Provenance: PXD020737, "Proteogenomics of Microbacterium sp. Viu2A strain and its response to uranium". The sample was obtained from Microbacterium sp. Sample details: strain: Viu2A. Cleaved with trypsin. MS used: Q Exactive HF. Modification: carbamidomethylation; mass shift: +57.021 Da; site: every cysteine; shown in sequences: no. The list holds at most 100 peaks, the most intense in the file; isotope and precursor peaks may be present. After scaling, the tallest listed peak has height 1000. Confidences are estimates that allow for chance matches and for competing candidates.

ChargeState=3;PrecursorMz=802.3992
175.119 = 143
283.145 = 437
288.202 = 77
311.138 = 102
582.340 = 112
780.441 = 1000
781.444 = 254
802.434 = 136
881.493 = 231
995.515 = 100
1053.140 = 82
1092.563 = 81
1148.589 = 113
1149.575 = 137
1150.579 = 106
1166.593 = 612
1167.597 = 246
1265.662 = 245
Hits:
1. FYSTEGNLDIVGNNTPTFFLR (confidence 0.90)
Mods: none
Calculated monoisotopic mass: 2404.1699 Da
Explained intensity: 91%
Cleavages seen: 8 of 20
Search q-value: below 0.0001
Observed mass: 2404.176 Da
Stretches of unproven order: F1-Y2, S3-I10, G12-N14, P16-T17
Marked peaks: y1 175.119; y2 288.202; y4 582.340; y6 780.441; y7 881.493; y10 1166.593; y11 1265.662; b2 311.138; y10-18 1148.589; y10-17 1149.575; a2 283.145; y6 M+1 781.444; y10-17 M+1 1150.579; y10 M+1 1167.597